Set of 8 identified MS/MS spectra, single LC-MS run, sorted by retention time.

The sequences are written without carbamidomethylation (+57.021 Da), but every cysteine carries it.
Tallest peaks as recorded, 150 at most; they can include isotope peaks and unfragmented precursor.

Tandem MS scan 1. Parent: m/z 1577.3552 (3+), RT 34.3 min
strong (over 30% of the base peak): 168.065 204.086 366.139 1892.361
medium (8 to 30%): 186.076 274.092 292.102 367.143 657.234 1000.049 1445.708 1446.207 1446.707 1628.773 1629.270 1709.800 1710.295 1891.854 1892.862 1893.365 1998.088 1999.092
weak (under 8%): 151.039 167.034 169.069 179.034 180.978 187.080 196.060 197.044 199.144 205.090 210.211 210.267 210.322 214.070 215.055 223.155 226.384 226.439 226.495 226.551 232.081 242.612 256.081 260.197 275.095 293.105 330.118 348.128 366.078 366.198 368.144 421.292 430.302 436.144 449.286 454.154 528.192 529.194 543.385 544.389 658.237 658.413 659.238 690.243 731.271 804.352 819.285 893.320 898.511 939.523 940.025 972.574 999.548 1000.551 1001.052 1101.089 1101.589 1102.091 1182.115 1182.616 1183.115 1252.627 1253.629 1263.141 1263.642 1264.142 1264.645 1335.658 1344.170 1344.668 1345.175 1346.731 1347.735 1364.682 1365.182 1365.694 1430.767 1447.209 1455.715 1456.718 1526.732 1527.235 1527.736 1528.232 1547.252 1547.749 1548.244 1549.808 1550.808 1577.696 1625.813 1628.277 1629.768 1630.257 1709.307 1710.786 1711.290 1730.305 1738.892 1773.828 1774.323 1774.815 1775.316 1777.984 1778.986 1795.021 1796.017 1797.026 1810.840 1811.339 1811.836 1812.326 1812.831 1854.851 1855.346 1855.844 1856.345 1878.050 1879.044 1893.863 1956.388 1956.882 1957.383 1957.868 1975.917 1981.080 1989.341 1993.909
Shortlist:
* VVLHPN(+2935.04)YSQVDIGLIK	high
Matched intensity: 59%
Peak annotations: {"168.065": "HexNAc-2H2O oxonium", "169.069": "HexNAc-2H2O oxonium isotope", "186.076": "HexNAc-H2O oxonium", "187.080": "HexNAc-H2O oxonium isotope", "204.086": "HexNAc oxonium", "205.090": "HexNAc oxonium isotope", "274.092": "NeuAc-H2O oxonium", "275.095": "NeuAc-H2O oxonium isotope", "292.102": "NeuAc oxonium", "293.105": "NeuAc oxonium isotope", "366.139": "HexHexNAc oxonium", "367.143": "HexHexNAc oxonium isotope", "368.144": "HexHexNAc oxonium 2nd isotope", "421.292": "a4", "430.302": "y4", "449.286": "b4", "528.192": "Hex2HexNAc oxonium", "529.194": "Hex2HexNAc oxonium isotope", "543.385": "y5", "544.389": "y5 isotope", "657.234": "HexHexNAcNeuAc oxonium", "658.237": "HexHexNAcNeuAc oxonium isotope", "658.413": "y6", "659.238": "HexHexNAcNeuAc oxonium 2nd isotope", "999.548": "Y1++", "1000.049": "Y1++ isotope", "1000.551": "Y1++ 2nd isotope", "1001.052": "Y1++ 3rd isotope", "1101.089": "Y2++", "1101.589": "Y2++ isotope", "1102.091": "Y2++ 2nd isotope", "1182.115": "Y3++", "1182.616": "Y3++ isotope", "1183.115": "Y3++ 2nd isotope", "1263.141": "Y4++", "1263.642": "Y4++ isotope", "1264.142": "Y4++ 2nd isotope", "1264.645": "Y4++ 3rd isotope", "1344.170": "Y5++", "1344.668": "Y5++ isotope", "1345.175": "Y5++ 2nd isotope", "1346.731": "y12", "1347.735": "y12 isotope", "1795.021": "Y0", "1796.017": "Y0 isotope", "1797.026": "Y0 2nd isotope", "1998.088": "Y1", "1999.092": "Y1 isotope"}

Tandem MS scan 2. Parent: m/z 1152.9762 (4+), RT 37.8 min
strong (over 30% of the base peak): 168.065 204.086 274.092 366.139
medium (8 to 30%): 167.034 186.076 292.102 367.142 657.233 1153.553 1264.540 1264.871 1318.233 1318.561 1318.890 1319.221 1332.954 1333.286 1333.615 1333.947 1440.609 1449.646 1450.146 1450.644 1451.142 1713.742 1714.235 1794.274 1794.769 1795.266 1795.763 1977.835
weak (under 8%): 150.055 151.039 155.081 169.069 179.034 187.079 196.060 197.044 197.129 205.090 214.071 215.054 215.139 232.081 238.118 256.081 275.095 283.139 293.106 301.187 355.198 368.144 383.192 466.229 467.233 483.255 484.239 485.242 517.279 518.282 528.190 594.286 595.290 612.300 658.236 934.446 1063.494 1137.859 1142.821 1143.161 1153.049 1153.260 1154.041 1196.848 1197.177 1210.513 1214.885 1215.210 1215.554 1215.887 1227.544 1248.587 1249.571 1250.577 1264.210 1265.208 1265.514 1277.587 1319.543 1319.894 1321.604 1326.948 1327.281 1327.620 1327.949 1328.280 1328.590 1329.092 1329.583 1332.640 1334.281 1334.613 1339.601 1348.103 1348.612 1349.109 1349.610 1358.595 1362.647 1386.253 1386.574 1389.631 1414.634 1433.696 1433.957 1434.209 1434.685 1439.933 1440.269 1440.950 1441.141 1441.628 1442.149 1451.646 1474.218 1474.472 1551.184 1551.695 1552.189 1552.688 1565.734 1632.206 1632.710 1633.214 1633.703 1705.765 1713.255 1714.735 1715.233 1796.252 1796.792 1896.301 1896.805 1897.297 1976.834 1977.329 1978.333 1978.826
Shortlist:
* ELPGVCN(+1913.68)ETMMALWEECKPCLK	high
Matched intensity: 57%
Peak annotations: {"155.081": "internal PG", "168.065": "HexNAc-2H2O oxonium", "169.069": "HexNAc-2H2O oxonium isotope", "186.076": "HexNAc-H2O oxonium", "187.079": "HexNAc-H2O oxonium isotope", "204.086": "HexNAc oxonium", "205.090": "HexNAc oxonium isotope", "215.139": "a2", "274.092": "NeuAc-H2O oxonium", "275.095": "NeuAc-H2O oxonium isotope", "292.102": "NeuAc oxonium", "293.106": "NeuAc oxonium isotope", "366.139": "HexHexNAc oxonium", "367.142": "HexHexNAc oxonium isotope", "368.144": "HexHexNAc oxonium 2nd isotope", "517.279": "y4", "518.282": "y4 isotope", "528.190": "Hex2HexNAc oxonium", "657.233": "HexHexNAcNeuAc oxonium", "658.236": "HexHexNAcNeuAc oxonium isotope", "934.446": "y7", "1063.494": "y8", "1249.571": "y9", "1250.577": "y9 isotope", "1348.103": "Y0++", "1348.612": "Y0++ isotope", "1349.109": "Y0++ 2nd isotope", "1349.610": "Y0++ 3rd isotope", "1362.647": "y10", "1433.696": "y11", "1449.646": "Y1++", "1450.146": "Y1++ isotope", "1450.644": "Y1++ 2nd isotope", "1451.142": "Y1++ 3rd isotope", "1551.184": "Y2++", "1551.695": "Y2++ isotope", "1552.189": "Y2++ 2nd isotope", "1552.688": "Y2++ 3rd isotope", "1632.206": "Y3++", "1632.710": "Y3++ isotope", "1633.214": "Y3++ 2nd isotope", "1633.703": "Y3++ 3rd isotope", "1713.255": "Y4++", "1794.274": "Y5++", "1794.769": "Y5++ isotope", "1795.266": "Y5++ 2nd isotope", "1795.763": "Y5++ 3rd isotope", "1796.792": "y14"}

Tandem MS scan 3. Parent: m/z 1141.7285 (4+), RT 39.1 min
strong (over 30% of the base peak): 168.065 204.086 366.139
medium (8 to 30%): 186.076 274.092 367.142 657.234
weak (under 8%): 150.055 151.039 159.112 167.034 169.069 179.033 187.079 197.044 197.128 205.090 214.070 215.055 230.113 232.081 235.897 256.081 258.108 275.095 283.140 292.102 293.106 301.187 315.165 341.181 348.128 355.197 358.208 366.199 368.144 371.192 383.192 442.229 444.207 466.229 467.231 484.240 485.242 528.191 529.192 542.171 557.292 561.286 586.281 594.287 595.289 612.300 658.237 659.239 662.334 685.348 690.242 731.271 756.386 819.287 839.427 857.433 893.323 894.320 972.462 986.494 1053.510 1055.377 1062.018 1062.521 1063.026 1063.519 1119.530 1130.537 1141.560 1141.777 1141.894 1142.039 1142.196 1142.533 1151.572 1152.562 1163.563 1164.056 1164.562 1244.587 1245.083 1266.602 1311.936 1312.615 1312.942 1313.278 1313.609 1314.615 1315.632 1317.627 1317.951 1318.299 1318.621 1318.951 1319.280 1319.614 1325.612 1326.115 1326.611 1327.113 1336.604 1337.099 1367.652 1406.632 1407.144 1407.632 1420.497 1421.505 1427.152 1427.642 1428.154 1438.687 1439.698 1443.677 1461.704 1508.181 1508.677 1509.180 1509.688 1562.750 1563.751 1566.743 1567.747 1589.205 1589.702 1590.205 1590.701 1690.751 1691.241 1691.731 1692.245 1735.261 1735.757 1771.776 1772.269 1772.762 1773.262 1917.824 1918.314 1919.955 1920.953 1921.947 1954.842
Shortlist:
* SVQEIQATFFYFTPN(+2643.94)K	high
Matched intensity: 71%
Peak annotations: {"168.065": "HexNAc-2H2O oxonium", "169.069": "HexNAc-2H2O oxonium isotope", "186.076": "HexNAc-H2O oxonium", "187.079": "HexNAc-H2O oxonium isotope", "204.086": "HexNAc oxonium", "205.090": "HexNAc oxonium isotope", "230.113": "internal QE-CO", "258.108": "internal QE", "274.092": "NeuAc-H2O oxonium", "275.095": "NeuAc-H2O oxonium isotope", "292.102": "NeuAc oxonium", "293.106": "NeuAc oxonium isotope", "358.208": "y3", "366.139": "HexHexNAc oxonium", "367.142": "HexHexNAc oxonium isotope", "368.144": "HexHexNAc oxonium 2nd isotope", "371.192": "internal QEI", "442.229": "internal EIQA", "444.207": "b4", "467.231": "internal ATFF", "528.191": "Hex2HexNAc oxonium", "529.192": "Hex2HexNAc oxonium isotope", "557.292": "b5", "657.234": "HexHexNAcNeuAc oxonium", "658.237": "HexHexNAcNeuAc oxonium isotope", "659.239": "HexHexNAcNeuAc oxonium 2nd isotope", "1062.018": "Y1++", "1062.521": "Y1++ isotope", "1063.026": "Y1++ 2nd isotope", "1063.519": "Y1++ 3rd isotope", "1325.612": "Y4++", "1326.115": "Y4++ isotope", "1326.611": "Y4++ 2nd isotope", "1327.113": "Y4++ 3rd isotope", "1406.632": "Y5++", "1407.144": "Y5++ isotope", "1919.955": "Y0", "1920.953": "Y0 isotope", "1921.947": "Y0 2nd isotope"}

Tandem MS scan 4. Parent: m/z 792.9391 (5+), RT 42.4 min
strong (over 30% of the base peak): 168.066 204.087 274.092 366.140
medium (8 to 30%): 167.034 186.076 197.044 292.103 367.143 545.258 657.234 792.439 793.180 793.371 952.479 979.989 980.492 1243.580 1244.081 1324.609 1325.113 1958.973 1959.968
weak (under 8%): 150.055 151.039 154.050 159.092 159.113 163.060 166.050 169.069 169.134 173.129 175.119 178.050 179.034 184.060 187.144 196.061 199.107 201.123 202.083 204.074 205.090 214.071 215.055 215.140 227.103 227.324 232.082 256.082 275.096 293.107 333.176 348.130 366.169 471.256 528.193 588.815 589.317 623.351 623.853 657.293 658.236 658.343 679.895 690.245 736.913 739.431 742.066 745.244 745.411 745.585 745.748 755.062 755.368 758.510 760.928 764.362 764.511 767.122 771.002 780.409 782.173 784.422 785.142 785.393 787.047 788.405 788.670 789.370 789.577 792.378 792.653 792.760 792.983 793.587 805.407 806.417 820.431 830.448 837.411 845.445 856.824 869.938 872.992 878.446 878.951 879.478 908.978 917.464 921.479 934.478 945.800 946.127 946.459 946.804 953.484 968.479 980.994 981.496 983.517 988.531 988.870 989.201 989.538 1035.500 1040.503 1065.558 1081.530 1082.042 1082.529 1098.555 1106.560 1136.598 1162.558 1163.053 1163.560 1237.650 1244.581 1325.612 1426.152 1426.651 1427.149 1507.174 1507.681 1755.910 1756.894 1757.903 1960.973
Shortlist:
* YLGN(+2204.77)ATAIFFLPDEGK	high
Matched intensity: 65%
Peak annotations: {"168.066": "HexNAc-2H2O oxonium", "169.069": "HexNAc-2H2O oxonium isotope", "186.076": "HexNAc-H2O oxonium", "204.087": "HexNAc oxonium", "205.090": "HexNAc oxonium isotope", "274.092": "NeuAc-H2O oxonium", "275.096": "NeuAc-H2O oxonium isotope", "292.103": "NeuAc oxonium", "293.107": "NeuAc oxonium isotope", "333.176": "y3", "366.140": "HexHexNAc oxonium", "367.143": "HexHexNAc oxonium isotope", "528.193": "Hex2HexNAc oxonium", "545.258": "y5", "657.234": "HexHexNAcNeuAc oxonium", "658.236": "HexHexNAcNeuAc oxonium isotope", "658.343": "y6", "788.405": "y15-NH3++", "805.407": "y7", "806.417": "y7 isotope", "878.446": "Y0++", "878.951": "Y0++ isotope", "934.478": "b9-NH3", "952.479": "y8", "953.484": "y8 isotope", "979.989": "Y1++", "980.492": "Y1++ isotope", "980.994": "Y1++ 2nd isotope", "981.496": "Y1++ 3rd isotope", "1065.558": "y9", "1081.530": "b10-NH3", "1082.529": "b10-NH3 isotope", "1098.555": "b10", "1136.598": "y10", "1162.558": "Y3++", "1163.053": "Y3++ isotope", "1163.560": "Y3++ 2nd isotope", "1237.650": "y11", "1243.580": "Y4++", "1244.081": "Y4++ isotope", "1244.581": "Y4++ 2nd isotope", "1324.609": "Y5++", "1325.113": "Y5++ isotope", "1325.612": "Y5++ 2nd isotope", "1755.910": "Y0", "1958.973": "Y1", "1959.968": "Y1 isotope", "1960.973": "Y1 2nd isotope"}

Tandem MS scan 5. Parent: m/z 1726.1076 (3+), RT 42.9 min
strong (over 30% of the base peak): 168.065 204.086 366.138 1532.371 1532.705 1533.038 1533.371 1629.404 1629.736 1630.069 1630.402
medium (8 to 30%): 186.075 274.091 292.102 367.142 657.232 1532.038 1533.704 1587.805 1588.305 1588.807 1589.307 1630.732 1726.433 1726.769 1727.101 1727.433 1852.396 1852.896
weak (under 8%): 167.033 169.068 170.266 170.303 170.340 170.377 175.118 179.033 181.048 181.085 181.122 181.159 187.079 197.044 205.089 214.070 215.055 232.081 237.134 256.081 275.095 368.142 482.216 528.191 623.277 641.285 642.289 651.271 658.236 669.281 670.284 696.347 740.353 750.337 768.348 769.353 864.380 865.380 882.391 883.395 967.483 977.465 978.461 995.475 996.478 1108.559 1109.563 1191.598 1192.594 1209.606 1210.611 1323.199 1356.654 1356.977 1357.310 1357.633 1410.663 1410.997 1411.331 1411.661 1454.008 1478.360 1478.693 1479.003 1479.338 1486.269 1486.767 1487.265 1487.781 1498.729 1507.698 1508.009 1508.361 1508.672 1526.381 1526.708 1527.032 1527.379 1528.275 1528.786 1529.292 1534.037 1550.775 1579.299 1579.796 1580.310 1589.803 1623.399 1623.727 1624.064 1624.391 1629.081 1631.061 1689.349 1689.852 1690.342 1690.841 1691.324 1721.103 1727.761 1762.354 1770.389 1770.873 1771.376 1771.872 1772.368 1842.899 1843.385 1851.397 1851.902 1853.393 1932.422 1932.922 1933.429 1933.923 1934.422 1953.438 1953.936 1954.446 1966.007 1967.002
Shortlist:
* ESVTDHVNLITPLEKPLQN(+2204.77)FTLCFR	high
Matched intensity: 37%
Peak annotations: {"168.065": "HexNAc-2H2O oxonium", "169.068": "HexNAc-2H2O oxonium isotope", "175.118": "y1", "186.075": "HexNAc-H2O oxonium", "187.079": "HexNAc-H2O oxonium isotope", "204.086": "HexNAc oxonium", "205.089": "HexNAc oxonium isotope", "237.134": "internal HV", "274.091": "NeuAc-H2O oxonium", "275.095": "NeuAc-H2O oxonium isotope", "292.102": "NeuAc oxonium", "366.138": "HexHexNAc oxonium", "367.142": "HexHexNAc oxonium isotope", "368.142": "HexHexNAc oxonium 2nd isotope", "482.216": "y3", "528.191": "Hex2HexNAc oxonium", "641.285": "a6", "642.289": "a6 isotope", "651.271": "b6-H2O", "657.232": "HexHexNAcNeuAc oxonium", "658.236": "HexHexNAcNeuAc oxonium isotope", "669.281": "b6", "670.284": "b6 isotope", "696.347": "y5", "740.353": "a7", "750.337": "b7-H2O", "768.348": "b7", "769.353": "b7 isotope", "864.380": "b8-H2O", "865.380": "b8-H2O isotope", "882.391": "b8", "883.395": "b8 isotope", "967.483": "a9", "977.465": "b9-H2O", "978.461": "b9-H2O isotope", "995.475": "b9", "996.478": "b9 isotope", "1108.559": "b10", "1109.563": "b10 isotope", "1191.598": "b11-H2O", "1192.594": "b11-H2O isotope", "1209.606": "b11", "1210.611": "b11 isotope", "1486.269": "Y0++", "1486.767": "Y0++ isotope", "1487.265": "Y0++ 2nd isotope", "1587.805": "Y1++", "1588.305": "Y1++ isotope", "1588.807": "Y1++ 2nd isotope", "1589.307": "Y1++ 3rd isotope", "1689.349": "Y2++", "1689.852": "Y2++ isotope", "1690.342": "Y2++ 2nd isotope", "1690.841": "Y2++ 3rd isotope", "1851.397": "Y4++", "1851.902": "Y4++ isotope", "1852.396": "Y4++ 2nd isotope", "1852.896": "Y4++ 3rd isotope", "1932.422": "Y5++", "1932.922": "Y5++ isotope", "1933.429": "Y5++ 2nd isotope", "1933.923": "Y5++ 3rd isotope"}

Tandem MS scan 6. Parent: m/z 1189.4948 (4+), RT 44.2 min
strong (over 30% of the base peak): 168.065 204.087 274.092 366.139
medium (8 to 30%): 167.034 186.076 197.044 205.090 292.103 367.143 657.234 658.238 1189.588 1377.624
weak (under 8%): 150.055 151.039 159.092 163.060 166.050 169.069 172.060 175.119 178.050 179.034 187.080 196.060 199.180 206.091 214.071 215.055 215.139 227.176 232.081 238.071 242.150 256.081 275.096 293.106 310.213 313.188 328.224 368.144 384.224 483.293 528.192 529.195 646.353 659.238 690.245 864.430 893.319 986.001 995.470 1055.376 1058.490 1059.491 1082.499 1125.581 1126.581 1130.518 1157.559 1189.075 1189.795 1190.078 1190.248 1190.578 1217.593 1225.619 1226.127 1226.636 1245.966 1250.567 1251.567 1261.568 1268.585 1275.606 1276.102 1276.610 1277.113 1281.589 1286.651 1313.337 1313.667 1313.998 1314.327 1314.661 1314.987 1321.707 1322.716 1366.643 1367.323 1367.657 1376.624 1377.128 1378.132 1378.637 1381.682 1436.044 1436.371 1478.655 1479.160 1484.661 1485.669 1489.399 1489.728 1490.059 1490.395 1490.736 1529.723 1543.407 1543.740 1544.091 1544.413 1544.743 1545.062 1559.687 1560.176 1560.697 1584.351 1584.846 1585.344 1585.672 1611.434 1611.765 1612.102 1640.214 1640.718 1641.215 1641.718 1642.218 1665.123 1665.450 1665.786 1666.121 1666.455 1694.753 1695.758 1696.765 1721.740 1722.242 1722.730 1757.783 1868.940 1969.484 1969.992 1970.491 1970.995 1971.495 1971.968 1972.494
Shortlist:
* ALQAVYSMMSWPDDVPPEGWN(+2204.77)R as its M+1 isotope	high
Matched intensity: 63%
Peak annotations: {"159.092": "imm W", "168.065": "HexNAc-2H2O oxonium", "169.069": "HexNAc-2H2O oxonium isotope", "175.119": "y1", "186.076": "HexNAc-H2O oxonium", "187.080": "HexNAc-H2O oxonium isotope", "204.087": "HexNAc oxonium", "205.090": "HexNAc oxonium isotope", "206.091": "HexNAc oxonium 2nd isotope", "242.150": "internal LQ", "274.092": "NeuAc-H2O oxonium", "275.096": "NeuAc-H2O oxonium isotope", "292.103": "NeuAc oxonium", "293.106": "NeuAc oxonium isotope", "313.188": "b3", "366.139": "HexHexNAc oxonium", "367.143": "HexHexNAc oxonium isotope", "368.144": "HexHexNAc oxonium 2nd isotope", "384.224": "b4", "483.293": "b5", "528.192": "Hex2HexNAc oxonium", "529.195": "Hex2HexNAc oxonium isotope", "646.353": "b6", "657.234": "HexHexNAcNeuAc oxonium", "658.238": "HexHexNAcNeuAc oxonium isotope", "659.238": "HexHexNAcNeuAc oxonium 2nd isotope", "864.430": "b8", "995.470": "b9", "1082.499": "b10", "1250.567": "b11-H2O", "1251.567": "b11-H2O isotope", "1268.585": "b11", "1281.589": "y11", "1376.624": "Y1++", "1377.128": "Y1++ isotope", "1377.624": "Y1++ 2nd isotope", "1378.132": "Y1++ 3rd isotope", "1640.214": "Y4++", "1640.718": "Y4++ isotope", "1641.215": "Y4++ 2nd isotope", "1641.718": "Y4++ 3rd isotope", "1694.753": "b15", "1695.758": "b15 isotope", "1696.765": "b15 2nd isotope"}

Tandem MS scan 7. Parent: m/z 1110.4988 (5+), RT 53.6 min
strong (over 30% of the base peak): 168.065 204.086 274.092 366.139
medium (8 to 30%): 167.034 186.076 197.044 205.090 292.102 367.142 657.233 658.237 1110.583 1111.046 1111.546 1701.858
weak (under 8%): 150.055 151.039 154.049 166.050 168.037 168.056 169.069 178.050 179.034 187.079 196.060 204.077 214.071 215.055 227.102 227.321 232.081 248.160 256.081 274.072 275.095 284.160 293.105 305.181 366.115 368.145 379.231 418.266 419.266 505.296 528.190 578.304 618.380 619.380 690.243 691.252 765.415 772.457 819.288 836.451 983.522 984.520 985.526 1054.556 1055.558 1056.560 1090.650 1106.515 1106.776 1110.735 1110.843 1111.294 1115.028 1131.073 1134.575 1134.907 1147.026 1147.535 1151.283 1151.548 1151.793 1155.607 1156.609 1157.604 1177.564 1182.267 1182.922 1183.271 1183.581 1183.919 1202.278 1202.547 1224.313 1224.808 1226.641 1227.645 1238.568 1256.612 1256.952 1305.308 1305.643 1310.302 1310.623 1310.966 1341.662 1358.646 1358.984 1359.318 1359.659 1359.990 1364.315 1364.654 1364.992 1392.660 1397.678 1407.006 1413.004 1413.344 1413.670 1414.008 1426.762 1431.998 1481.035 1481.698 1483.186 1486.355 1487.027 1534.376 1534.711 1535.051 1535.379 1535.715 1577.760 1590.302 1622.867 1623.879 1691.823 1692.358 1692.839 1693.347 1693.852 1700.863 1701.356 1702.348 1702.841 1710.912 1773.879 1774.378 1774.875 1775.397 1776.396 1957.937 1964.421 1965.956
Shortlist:
* QLAHQSN(+2350.83)STNIFFSPVSIATAFAM(+15.99)LSLGTK	high
Matched intensity: 66%
Peak annotations: {"168.065": "HexNAc-2H2O oxonium", "169.069": "HexNAc-2H2O oxonium isotope", "186.076": "HexNAc-H2O oxonium", "187.079": "HexNAc-H2O oxonium isotope", "204.086": "HexNAc oxonium", "205.090": "HexNAc oxonium isotope", "248.160": "y2", "274.092": "NeuAc-H2O oxonium", "275.095": "NeuAc-H2O oxonium isotope", "284.160": "internal SPV", "292.102": "NeuAc oxonium", "293.105": "NeuAc oxonium isotope", "305.181": "y3", "366.139": "HexHexNAc oxonium", "367.142": "HexHexNAc oxonium isotope", "368.145": "HexHexNAc oxonium 2nd isotope", "418.266": "y4", "419.266": "y4 isotope", "505.296": "y5", "528.190": "Hex2HexNAc oxonium", "578.304": "b5", "618.380": "y6", "619.380": "y6 isotope", "657.233": "HexHexNAcNeuAc oxonium", "658.237": "HexHexNAcNeuAc oxonium isotope", "765.415": "y7", "772.457": "y8-CH4SO", "836.451": "y8", "983.522": "y9", "984.520": "y9 isotope", "985.526": "y9 2nd isotope", "1054.556": "y10", "1055.558": "y10 isotope", "1056.560": "y10 2nd isotope", "1155.607": "y11", "1156.609": "y11 isotope", "1157.604": "y11 2nd isotope", "1177.564": "b11-NH3", "1226.641": "y12", "1227.645": "y12 isotope", "1341.662": "b12", "1426.762": "y14", "1622.867": "y16", "1623.879": "y16 isotope", "1700.863": "Y1++", "1701.356": "Y1++ isotope", "1701.858": "Y1++ 2nd isotope", "1702.348": "Y1++ 3rd isotope", "1773.879": "Y1+Fuc++", "1774.378": "Y1+Fuc++ isotope", "1774.875": "Y1+Fuc++ 2nd isotope"}

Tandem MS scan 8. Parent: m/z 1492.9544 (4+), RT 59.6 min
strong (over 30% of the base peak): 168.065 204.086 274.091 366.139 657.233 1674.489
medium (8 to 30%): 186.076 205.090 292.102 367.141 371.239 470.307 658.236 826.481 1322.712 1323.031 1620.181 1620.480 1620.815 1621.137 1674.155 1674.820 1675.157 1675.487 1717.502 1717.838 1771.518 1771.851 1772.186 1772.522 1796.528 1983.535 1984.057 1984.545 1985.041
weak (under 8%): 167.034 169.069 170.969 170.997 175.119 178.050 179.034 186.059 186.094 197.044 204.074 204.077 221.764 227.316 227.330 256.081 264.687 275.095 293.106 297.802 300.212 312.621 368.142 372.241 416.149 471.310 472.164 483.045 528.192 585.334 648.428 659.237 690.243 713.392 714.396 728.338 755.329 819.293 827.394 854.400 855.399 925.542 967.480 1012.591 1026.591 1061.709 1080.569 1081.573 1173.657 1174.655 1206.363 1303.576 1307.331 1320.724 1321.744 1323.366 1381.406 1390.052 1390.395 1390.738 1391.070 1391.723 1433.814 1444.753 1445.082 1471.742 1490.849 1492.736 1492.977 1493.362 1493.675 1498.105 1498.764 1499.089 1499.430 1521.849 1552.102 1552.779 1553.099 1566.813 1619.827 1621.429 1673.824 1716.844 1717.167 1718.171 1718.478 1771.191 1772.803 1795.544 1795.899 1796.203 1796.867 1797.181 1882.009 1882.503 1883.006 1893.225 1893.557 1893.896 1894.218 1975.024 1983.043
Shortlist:
* TEVSSNHVLIYLDKVSN(+2204.77)QTLSLFFTVLQDVPVR as its M+2 isotope	high
Matched intensity: 49%
Peak annotations: {"168.065": "HexNAc-2H2O oxonium", "169.069": "HexNAc-2H2O oxonium isotope", "175.119": "y1", "186.076": "HexNAc-H2O oxonium", "204.086": "HexNAc oxonium", "205.090": "HexNAc oxonium isotope", "274.091": "NeuAc-H2O oxonium", "275.095": "NeuAc-H2O oxonium isotope", "292.102": "NeuAc oxonium", "293.106": "NeuAc oxonium isotope", "366.139": "HexHexNAc oxonium", "367.141": "HexHexNAc oxonium isotope", "368.142": "HexHexNAc oxonium 2nd isotope", "371.239": "y3", "372.241": "y3 isotope", "470.307": "y4", "471.310": "y4 isotope", "528.192": "Hex2HexNAc oxonium", "585.334": "y5", "657.233": "HexHexNAcNeuAc oxonium", "658.236": "HexHexNAcNeuAc oxonium isotope", "659.237": "HexHexNAcNeuAc oxonium 2nd isotope", "713.392": "y6", "714.396": "y6 isotope", "755.329": "b7", "826.481": "y7", "854.400": "b8", "855.399": "b8 isotope", "925.542": "y8", "967.480": "b9", "1026.591": "y9", "1080.569": "b10", "1081.573": "b10 isotope", "1173.657": "y10", "1174.655": "y10 isotope", "1320.724": "y11", "1390.052": "Y2+++", "1390.395": "Y2+++ isotope", "1390.738": "Y2+++ 2nd isotope", "1391.070": "Y2+++ 3rd isotope", "1433.814": "y12", "1471.742": "b13", "1498.105": "Y4+++", "1552.102": "Y5+++", "1983.043": "Y1++", "1983.535": "Y1++ isotope"}

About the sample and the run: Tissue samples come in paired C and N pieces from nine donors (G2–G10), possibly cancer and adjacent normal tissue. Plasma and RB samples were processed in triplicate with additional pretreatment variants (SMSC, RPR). Proteins digested either in solution (ISD) or by protein aggregation capture (PAC); optional plasma pretreatments coded SMSC and RPR; LC-MS/MS proteomics. Sample conditions: material: plasma. The protease here was trypsin. Precursor fragmentation: HCD.